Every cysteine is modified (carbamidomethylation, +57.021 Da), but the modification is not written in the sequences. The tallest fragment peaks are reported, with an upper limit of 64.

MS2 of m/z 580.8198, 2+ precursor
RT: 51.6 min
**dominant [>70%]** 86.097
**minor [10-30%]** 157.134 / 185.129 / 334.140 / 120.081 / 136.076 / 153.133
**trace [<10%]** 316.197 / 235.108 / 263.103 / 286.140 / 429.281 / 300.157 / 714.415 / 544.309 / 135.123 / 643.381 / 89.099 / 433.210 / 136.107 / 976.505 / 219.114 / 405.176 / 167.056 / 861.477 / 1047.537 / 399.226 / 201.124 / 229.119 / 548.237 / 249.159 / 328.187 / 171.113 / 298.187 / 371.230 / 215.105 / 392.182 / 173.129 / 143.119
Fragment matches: 153.13: y1 | 316.20: y2 | 429.28: y3 | 544.31: y4 | 643.38: y5 | 714.42: y6 | 861.48: y7 | 976.51: y8 | 185.13: b2 | 300.16: b3 | 135.12: y1-H2O | 136.11: y1-NH3 | 298.19: y2-H2O | 157.13: a2 | 143.12: AV-CO internal | 171.11: AV internal | 201.12: DL-CO internal | 215.11: VD internal | 219.11: FA internal | 229.12: DL internal | 235.11: DF-CO internal | 263.10: DF internal | 286.14: AVD internal | 328.19: VDL internal | 334.14: ADF internal | 392.18: DLY internal | 399.23: AVDL internal | 405.18: ADFA internal | 433.21: DFAV internal | 86.10: imm(L/I) | 120.08: imm(F) | 136.08: imm(Y)
First choice: IADFAVDLYK[+6.0201] (confidence 0.99)
Modifications: a heavy SILAC label on K10
Calculated mass: 1159.6221 Da
Precursor mass error: +2.6 ppm
Cleavages seen: 8 of 9
From protein: Serpin I2 (Serpini2, Q9JK88)
Protein positions: 26-35

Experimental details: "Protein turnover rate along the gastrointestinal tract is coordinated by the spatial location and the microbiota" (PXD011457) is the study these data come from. The sample is from Mus musculus. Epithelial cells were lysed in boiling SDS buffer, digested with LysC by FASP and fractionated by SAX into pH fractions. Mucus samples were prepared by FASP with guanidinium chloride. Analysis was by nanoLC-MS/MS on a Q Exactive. The peptide ions were fragmented by HCD.